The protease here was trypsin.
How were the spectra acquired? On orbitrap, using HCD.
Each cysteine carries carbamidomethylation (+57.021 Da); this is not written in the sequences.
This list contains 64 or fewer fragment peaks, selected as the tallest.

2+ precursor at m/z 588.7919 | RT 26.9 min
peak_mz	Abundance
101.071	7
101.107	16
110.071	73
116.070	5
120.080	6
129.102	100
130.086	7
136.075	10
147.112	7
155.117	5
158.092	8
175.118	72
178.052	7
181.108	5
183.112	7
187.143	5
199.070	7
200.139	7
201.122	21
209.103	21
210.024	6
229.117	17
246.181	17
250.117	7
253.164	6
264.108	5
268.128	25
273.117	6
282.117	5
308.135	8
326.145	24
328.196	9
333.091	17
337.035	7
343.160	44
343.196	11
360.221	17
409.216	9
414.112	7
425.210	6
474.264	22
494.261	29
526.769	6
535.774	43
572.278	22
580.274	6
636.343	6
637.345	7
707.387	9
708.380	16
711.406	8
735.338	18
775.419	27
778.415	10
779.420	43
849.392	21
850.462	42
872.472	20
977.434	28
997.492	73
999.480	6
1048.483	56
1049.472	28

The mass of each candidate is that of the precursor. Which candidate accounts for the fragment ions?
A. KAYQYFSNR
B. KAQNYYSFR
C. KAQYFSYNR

Which one? B, KAQNYYSFR.

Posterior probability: 0.99
What each peak is: 101.071 (imm. Q), 101.107 (a1), 120.080 (imm. F), 136.075 (imm. Y), 158.092 (y1-NH3), 175.118 (y1), 183.112 (b2-NH3), 200.139 (b2), 328.196 (b3), 409.216 (y3), 425.210 (b4-NH3), 572.278 (y4), 580.274 (precursor-NH3^2), 735.338 (y5), 849.392 (y6), 977.434 (y7), 1048.483 (y8)